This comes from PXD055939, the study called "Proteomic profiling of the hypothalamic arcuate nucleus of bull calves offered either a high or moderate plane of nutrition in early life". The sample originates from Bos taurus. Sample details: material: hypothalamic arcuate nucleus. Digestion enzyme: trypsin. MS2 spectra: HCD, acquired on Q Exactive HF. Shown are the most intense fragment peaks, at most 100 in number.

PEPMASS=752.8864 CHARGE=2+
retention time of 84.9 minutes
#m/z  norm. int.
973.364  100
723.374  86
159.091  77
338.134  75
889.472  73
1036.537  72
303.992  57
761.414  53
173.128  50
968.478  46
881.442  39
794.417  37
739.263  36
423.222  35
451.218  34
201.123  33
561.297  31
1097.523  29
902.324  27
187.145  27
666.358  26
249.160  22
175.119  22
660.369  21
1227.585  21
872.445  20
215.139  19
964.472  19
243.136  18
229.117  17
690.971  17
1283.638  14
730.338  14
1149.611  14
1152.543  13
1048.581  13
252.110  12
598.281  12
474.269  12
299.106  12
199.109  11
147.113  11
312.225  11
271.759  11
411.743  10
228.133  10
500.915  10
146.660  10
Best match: EPELFQTVSEGLR 0.99
Mods: none | Monoisotopic mass: 1503.7569 Da | Precursor mass error: +0.9 ppm | Backbone bonds with an ion: 8 of 12 | Protein match: EH domain-containing protein 1 (EHD1, Q5E9R3) | Organism: Bos taurus | Measured neutral mass: 1503.758 Da
Identified fragments: y1 175.119; y4 474.269; y5 561.297; y6 660.369; y7 761.414; y8 889.472; y9 1036.537; y10 1149.611; y8-NH3 872.445; b3-H2O 338.134; b4-H2O 451.218; b5-H2O 598.281; a2 199.109